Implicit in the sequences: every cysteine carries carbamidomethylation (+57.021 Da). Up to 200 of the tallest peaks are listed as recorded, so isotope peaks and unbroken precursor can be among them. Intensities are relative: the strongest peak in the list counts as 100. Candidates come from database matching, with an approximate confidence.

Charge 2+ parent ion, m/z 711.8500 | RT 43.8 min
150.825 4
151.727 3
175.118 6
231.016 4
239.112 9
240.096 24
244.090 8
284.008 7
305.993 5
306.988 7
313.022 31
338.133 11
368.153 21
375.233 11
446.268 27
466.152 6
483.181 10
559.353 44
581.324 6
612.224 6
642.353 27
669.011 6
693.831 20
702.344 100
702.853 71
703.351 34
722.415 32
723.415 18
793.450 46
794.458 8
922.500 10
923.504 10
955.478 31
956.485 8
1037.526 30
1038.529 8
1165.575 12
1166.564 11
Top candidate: QQQDEAYLASLR picked at isotope +1 (confidence 0.90)
Mods: none
Elemental formula: C60H96N18O22
Monoisotopic mass: 1420.6947 Da
Share of listed intensity explained: 60%
Source protein: FAS-associated factor 2 (FAF2, Q96CS3)
Residues: 291-302
Species: Homo sapiens
Precursor neutral mass: 1421.685 Da (M+1 peak)
Fragment matches: 702.34 p-H2O++; 793.45 y7; 559.35 y5; 722.42 y6; 1037.53 y9; 446.27 y4; 240.10 b2-NH3; 368.15 b3-NH3; 723.42 y6 isotope; 1165.58 y10; 375.23 y3; 922.50 y8; 923.50 y8 isotope; 483.18 b4-NH3; 239.11 b2-H2O; 794.46 y7 isotope; 244.09 internal QD; 1038.53 y9 isotope; 175.12 y1; 612.22 b5-NH3

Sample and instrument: The sample was taken from Homo sapiens. Digest: trypsin. The spectra were recorded with HCD fragmentation.